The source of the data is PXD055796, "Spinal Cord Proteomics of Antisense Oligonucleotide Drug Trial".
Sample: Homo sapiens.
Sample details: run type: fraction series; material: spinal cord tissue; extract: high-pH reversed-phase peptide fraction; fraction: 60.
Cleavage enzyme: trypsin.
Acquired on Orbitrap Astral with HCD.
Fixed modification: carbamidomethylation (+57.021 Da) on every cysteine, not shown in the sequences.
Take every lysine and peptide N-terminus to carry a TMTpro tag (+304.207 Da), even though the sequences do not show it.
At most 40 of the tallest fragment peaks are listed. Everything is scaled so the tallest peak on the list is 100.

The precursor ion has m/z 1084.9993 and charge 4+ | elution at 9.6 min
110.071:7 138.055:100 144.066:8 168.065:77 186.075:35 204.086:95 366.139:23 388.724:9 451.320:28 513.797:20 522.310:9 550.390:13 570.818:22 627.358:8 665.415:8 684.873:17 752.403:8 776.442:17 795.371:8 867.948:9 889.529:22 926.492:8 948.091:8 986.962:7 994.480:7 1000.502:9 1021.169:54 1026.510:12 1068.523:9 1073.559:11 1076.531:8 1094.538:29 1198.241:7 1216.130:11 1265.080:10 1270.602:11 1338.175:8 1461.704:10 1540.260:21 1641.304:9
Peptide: no confident match